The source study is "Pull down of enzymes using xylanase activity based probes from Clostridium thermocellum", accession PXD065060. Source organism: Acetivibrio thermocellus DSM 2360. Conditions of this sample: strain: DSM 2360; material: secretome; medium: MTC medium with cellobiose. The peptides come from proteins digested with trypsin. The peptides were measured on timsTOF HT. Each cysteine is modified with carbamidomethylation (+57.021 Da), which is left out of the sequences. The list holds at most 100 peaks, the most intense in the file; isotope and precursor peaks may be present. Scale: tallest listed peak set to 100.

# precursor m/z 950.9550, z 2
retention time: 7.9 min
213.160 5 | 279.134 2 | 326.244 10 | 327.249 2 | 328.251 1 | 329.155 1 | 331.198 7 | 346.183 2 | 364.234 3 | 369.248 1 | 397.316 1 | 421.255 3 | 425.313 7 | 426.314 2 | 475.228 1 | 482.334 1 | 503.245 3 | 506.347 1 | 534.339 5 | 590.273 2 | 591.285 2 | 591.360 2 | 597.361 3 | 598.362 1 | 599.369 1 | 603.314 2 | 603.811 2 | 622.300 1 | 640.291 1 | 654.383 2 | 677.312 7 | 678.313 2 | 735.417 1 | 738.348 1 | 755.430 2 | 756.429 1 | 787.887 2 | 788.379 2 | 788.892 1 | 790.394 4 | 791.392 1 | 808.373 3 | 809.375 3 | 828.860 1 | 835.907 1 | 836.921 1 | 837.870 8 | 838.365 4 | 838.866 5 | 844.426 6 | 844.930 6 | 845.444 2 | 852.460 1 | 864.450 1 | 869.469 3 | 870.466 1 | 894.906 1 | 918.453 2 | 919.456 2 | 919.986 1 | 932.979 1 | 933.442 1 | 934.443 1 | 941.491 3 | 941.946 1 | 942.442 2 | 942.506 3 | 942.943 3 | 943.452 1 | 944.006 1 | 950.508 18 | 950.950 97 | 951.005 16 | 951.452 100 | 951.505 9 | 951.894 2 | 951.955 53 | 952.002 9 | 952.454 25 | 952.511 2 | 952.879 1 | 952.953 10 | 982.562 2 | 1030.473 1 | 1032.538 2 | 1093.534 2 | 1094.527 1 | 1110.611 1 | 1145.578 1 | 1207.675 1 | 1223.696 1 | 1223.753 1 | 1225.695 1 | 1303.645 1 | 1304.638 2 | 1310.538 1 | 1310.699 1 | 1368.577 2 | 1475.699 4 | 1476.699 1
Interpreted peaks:
346.18  y_4
475.23  y_5
622.30  y_6
808.37  y_7
1310.54  y_12
837.87  y_16^2
364.23  b_3
421.26  b_4
534.34  b_5
591.36  b_6
735.42  b_8
864.45  b_9
1093.53  b_11
329.16  y_4-NH3
828.86  y_16-H2O^2
506.35  a_5
941.95  parent-H2O^2
942.44  parent-NH3^2
950.95  parent^2
809.38  y_7 iso1
838.37  y_16^2 iso1
838.87  y_16^2 iso2
942.94  parent-NH3^2 iso1
943.45  parent-NH3^2 iso2
951.45  parent^2 iso1
951.96  parent^2 iso2
952.45  parent^2 iso3
1094.53  b_11 iso1
Leading candidate: LLHGIGGSENDWFEGGGR
Confidence in the match: firm
PTMs: none | Molecular formula: C83H121N25O27 | Error: +4.8 ppm | Matched intensity: 61% | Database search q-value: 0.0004 | Peptide ends: one end was not made by the enzyme